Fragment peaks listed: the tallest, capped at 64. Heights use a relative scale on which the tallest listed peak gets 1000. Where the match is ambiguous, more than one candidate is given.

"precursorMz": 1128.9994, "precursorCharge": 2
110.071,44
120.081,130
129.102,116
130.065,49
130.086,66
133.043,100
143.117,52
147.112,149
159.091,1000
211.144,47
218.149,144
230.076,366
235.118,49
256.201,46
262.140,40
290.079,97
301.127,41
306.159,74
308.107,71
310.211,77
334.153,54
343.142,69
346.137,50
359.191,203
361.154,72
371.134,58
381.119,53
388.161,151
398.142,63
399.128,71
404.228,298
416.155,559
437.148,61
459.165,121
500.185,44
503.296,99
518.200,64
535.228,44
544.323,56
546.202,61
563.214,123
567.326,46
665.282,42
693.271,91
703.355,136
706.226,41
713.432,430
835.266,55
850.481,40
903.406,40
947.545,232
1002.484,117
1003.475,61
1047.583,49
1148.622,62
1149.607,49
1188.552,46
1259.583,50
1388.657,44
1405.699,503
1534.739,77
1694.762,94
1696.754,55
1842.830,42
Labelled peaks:
- 147.11: y1 +K
- 218.15: y2 +A
- 404.23: y3 +W
- 503.30: y4 +V
- 713.43: y6 +PL
- 947.55: y8 +PH
- 1148.62: y10 +SN
- 1405.70: y12 +PC(cam)
- 703.36: y12^2+
- 1534.74: y13 +E
- 1694.76: y14 +C(cam)
- 230.08: b2 +DN
- 416.16: b3 +W
- 129.10: y1-18
- 130.09: y1-17
- 398.14: b3-18
- 399.13: b3-17
- 706.23: b5-17
- 835.27: b6-17
- 388.16: a3
- 211.14: internal PL
- 235.12: internal PH
- 290.08: internal C(cam)E
- 301.13: internal NW
- 306.16: internal WF-28
- 308.11: internal FC(cam)
- 310.21: internal PLV
- 334.15: internal WF
- 437.15: internal FC(cam)E
- 459.17: internal PC(cam)SN
- 544.32: internal PHPLV
- 567.33: internal PLVWA
- 693.27: internal PC(cam)SNPH
- 110.07: immonium H
- 120.08: immonium F
- 133.04: immonium C(cam)
- 159.09: immonium W
Peptide call: DNWFC(cam)EPC(cam)SNPHPLVWAK, secure
Precursor error: -1.7 ppm
Bonds covered: 12 of 17

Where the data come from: The sample comes from Homo sapiens. Conditions of this sample: run type: fraction series; strain: HCCLM3; material: cells; health: hepatocellular carcinoma; method: Q Exactive, data-dependent LC-MS/MS. Ions fragmented via HCD.